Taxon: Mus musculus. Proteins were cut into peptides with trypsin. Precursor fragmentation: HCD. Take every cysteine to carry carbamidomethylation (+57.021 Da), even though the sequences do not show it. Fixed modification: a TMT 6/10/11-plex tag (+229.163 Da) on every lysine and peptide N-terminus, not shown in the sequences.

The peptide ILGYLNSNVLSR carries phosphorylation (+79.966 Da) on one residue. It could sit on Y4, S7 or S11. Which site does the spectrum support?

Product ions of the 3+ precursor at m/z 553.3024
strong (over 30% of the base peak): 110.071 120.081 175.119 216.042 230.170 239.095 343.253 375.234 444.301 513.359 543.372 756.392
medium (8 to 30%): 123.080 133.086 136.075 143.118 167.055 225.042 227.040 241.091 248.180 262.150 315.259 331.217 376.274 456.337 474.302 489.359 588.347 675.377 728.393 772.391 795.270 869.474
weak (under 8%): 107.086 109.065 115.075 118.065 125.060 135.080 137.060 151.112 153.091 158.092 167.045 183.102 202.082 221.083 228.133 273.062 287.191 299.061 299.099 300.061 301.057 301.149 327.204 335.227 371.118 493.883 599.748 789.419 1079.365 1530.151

The site is Y4, that is, ILGY(ph)LNSNVLSR. Ion evidence (y6 at 675.377, b4 at 756.392 and b5 at 869.474) fits Y4, not S7. Evidence: y3 at 375.234, y6 at 675.377 and b4 at 756.392. Fits Y4. Does not fit S11.

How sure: near certain, 99%
Peak identities: imm. Y (136.075) | y1-NH3 (158.092) | y1 (175.119) | imm. Y(ph) (216.042) | cleaved tag (230.170) | y2 (262.150) | internal SNV (301.149) | a1 (315.259) | internal NVL (327.204) | b1 (343.253) | y3 (375.234) | b2 (456.337) | y4 (474.302) | b3 (513.359) | y5 (588.347) | y6 (675.377) | a4 (728.393) | b4 (756.392) | y7-NH3 (772.391) | y7 (789.419) | b5 (869.474)